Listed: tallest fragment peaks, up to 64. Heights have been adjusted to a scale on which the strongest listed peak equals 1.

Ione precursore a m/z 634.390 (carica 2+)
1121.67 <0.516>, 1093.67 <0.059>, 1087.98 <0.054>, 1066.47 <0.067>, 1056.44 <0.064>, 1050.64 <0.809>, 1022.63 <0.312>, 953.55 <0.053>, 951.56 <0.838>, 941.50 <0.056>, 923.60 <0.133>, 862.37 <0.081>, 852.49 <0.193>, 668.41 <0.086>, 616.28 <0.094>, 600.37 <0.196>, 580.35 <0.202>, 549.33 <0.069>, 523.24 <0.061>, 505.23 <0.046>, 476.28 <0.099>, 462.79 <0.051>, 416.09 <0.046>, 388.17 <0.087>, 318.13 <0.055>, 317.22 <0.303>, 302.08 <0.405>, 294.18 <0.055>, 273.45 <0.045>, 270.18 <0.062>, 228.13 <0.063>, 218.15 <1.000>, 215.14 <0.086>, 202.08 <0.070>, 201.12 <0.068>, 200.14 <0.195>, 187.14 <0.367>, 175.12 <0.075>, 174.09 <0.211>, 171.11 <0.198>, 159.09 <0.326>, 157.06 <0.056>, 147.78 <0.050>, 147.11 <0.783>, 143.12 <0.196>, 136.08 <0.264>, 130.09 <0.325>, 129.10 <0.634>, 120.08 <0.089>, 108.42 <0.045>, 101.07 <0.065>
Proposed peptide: GIVLREPSVVAK
P(correct): 0.99
PTMs: none
Calculated monoisotopic mass: 1266.7660 Da
Intensity explained: 64%
Bond coverage: 7 of 11
Observed mass: 1266.765 Da
Annotated peaks:
1121.67 <0.516> = b11, 1093.67 <0.059> = a11, 1087.98 <0.054> = ?, 1066.47 <0.067> = ?, 1056.44 <0.064> = ?, 1050.64 <0.809> = b10, 1022.63 <0.312> = ?, 953.55 <0.053> = ?, 951.56 <0.838> = b9, 941.50 <0.056> = ?, 923.60 <0.133> = ?, 862.37 <0.081> = ?, 852.49 <0.193> = b8, 668.41 <0.086> = b6, 616.28 <0.094> = ?, 600.37 <0.196> = y6, 580.35 <0.202> = ?, 549.33 <0.069> = y10++, 523.24 <0.061> = ?, 505.23 <0.046> = ?, 476.28 <0.099> = b9++, 462.79 <0.051> = ?, 416.09 <0.046> = ?, 388.17 <0.087> = ?, 318.13 <0.055> = ?, 317.22 <0.303> = y3, 302.08 <0.405> = ?, 294.18 <0.055> = ?, 273.45 <0.045> = ?, 270.18 <0.062> = b3, 228.13 <0.063> = ?, 218.15 <1.000> = y2, 215.14 <0.086> = ?, 202.08 <0.070> = ?, 201.12 <0.068> = y2-NH3, 200.14 <0.195> = y2-H2O, 187.14 <0.367> = ?, 175.12 <0.075> = ?, 174.09 <0.211> = ?, 171.11 <0.198> = b2, 159.09 <0.326> = ?, 157.06 <0.056> = ?, 147.78 <0.050> = ?, 147.11 <0.783> = y1, 143.12 <0.196> = a2, 136.08 <0.264> = ?, 130.09 <0.325> = y1-NH3, 129.10 <0.634> = y1-H2O, 120.08 <0.089> = ?, 108.42 <0.045> = ?, 101.07 <0.065> = ?

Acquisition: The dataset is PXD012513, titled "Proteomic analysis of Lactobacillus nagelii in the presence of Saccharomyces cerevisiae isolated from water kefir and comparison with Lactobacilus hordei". Recorded for this sample: organism: Liquorilactobacillus hordei; strain: TMW 1.1822; material: whole culture cells; treatment: none (single culture); time: 10 hour; medium: water kefir medium. The protease used was trypsin. Fragment spectra were generated by HCD and measured on Q Exactive HF.